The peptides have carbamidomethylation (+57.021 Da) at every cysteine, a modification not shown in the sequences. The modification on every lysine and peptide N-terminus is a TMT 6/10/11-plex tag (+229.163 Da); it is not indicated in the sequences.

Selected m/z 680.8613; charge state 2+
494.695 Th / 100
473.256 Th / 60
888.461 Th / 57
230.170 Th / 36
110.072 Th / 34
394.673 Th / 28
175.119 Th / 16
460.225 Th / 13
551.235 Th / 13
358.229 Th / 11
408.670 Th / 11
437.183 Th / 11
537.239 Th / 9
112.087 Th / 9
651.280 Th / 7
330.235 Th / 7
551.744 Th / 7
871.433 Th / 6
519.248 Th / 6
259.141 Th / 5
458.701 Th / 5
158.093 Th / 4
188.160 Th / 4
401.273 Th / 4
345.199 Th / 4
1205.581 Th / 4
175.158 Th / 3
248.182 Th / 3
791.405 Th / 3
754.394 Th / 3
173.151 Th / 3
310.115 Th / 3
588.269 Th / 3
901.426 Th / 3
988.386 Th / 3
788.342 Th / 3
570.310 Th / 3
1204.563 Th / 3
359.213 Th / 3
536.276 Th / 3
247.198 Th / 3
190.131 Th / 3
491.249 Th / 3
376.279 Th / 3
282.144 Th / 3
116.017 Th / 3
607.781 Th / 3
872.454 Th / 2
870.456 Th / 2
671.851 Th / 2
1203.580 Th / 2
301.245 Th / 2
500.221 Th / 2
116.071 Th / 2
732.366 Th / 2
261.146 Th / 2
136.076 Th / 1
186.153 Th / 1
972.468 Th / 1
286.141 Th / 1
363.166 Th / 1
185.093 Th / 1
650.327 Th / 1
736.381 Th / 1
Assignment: QDPPSMSITR, very high, 99%
Calculated mass: 1359.7019 Da; Precursor error: +4.5 ppm; Bonds covered: 6 of 9; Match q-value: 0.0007; From protein: Ig-like domain-containing protein (AZGP1, A0ABI7WDX1); Taxon: Felis catus; Neutral mass: 1359.708 Da; Order taken from the database: P4-S5, M6-S7, I8-T9
Peak annotations: 112.087: imm R-17 | 158.093: y1-17 | 175.119: y1 | 230.170: cleaved tag | 259.141: y2-17 | 282.144: PPS internal | 330.235: a1 | 358.229: b1 | 473.256: b2 | 500.221: PPSMS internal | 570.310: b3 | 671.851: precursor-18(2+) | 736.381: b5-18 | 754.394: b5 | 791.405: y7 | 870.456: y8-18 | 871.433: y8-17 | 888.461: y8 | 972.468: b7

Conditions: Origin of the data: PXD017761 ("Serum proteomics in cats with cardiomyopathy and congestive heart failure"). The material is from Felis catus. The study looks for serum protein biomarkers of feline primary cardiomyopathy with congestive heart failure. Serum from cats with cardiomyopathy and congestive heart failure, cats with asymptomatic cardiomyopathy and healthy cats was compared by TMT-based quantitative proteomics. Each run is a TMT sixplex pool of five samples plus a pooled internal standard. Conditions of this sample: material: serum. Digestion enzyme: trypsin. Instrument: Q Exactive.